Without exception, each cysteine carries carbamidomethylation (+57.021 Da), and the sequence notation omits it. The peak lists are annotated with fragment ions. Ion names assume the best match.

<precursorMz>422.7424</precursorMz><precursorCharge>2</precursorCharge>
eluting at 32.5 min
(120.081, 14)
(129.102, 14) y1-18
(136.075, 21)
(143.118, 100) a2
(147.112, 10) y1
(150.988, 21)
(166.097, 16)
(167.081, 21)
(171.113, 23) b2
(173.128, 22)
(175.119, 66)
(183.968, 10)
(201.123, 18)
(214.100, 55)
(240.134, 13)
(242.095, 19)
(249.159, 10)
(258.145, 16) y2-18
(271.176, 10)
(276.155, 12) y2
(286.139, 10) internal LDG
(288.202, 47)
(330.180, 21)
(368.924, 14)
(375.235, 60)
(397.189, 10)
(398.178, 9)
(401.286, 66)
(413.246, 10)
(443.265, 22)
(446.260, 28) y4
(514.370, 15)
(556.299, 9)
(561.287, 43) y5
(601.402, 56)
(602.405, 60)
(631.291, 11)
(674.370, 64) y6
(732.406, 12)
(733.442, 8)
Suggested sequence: GLLDGLEK
Estimated probability: 99%
Chemical formula: C37H65N9O13
Theoretical neutral mass: 843.4702 Da
Error: +0.1 ppm
Bonds covered: 5 of 7
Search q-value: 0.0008
Neutral mass: 843.470 Da
Order taken from the database: G1-L2, G5-L6

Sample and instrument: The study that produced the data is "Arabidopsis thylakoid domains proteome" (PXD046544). Species: Arabidopsis thaliana. The study maps the protein composition of thylakoid membrane domains (grana, grana margins or connecting domain, curvature, stroma lamellae) in Arabidopsis. Thylakoids were fractionated by digitonin solubilisation and differential centrifugation, and fractions were analysed by shotgun proteomics. The two runs here are a grana and a stroma lamellae fraction. Conditions of this sample: strain: Col-0; genotype: wild type; material: thylakoid stroma lamellae fraction. Proteins were cut into peptides with trypsin. Instrument: Q Exactive (fragmentation by HCD).